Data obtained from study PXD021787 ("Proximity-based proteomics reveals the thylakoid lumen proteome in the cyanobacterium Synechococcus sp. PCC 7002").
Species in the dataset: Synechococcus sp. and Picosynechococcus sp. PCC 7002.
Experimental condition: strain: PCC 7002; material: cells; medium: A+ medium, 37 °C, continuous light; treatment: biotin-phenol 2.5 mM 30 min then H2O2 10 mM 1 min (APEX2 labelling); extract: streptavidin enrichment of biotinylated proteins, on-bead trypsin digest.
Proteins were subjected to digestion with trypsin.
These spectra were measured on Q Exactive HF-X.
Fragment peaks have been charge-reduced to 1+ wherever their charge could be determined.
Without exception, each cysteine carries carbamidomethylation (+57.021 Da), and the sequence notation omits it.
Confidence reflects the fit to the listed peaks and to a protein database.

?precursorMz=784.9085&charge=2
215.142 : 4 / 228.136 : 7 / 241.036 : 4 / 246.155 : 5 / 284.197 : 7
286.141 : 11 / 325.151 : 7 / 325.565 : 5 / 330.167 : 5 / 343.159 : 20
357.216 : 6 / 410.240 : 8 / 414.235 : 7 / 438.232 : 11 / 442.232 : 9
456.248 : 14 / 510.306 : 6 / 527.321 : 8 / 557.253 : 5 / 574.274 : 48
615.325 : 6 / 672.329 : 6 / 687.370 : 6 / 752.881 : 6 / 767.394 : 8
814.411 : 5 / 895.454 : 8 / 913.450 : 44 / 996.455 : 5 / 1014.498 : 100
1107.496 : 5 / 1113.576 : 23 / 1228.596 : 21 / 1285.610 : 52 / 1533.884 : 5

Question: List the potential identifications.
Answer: LGIGDVTEPLPAACR (confidence 0.99)

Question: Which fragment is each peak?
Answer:
- 1014.498: y9
- 1285.610: y12
- 574.274: y5
- 913.450: y8
- 1113.576: y10
- 1228.596: y11
- 343.159: int GIGD
- 456.248: b5
- 286.141: int IGD
- 438.232: b5-18
- 895.454: y8-18
- 767.394: b8-18
- 284.197: b3
- 228.136: int GIG
- 687.370: y6
- 557.253: y5-17
- 330.167: int VTE

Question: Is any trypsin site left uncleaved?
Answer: None were missed.

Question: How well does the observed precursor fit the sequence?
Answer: That is an error of -0.2 ppm, since the calculated m/z is 784.9087.

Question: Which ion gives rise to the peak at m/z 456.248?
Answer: The ion b5 accounts for m/z 456.248: the first 5 residues (LGIGD), charge 1+.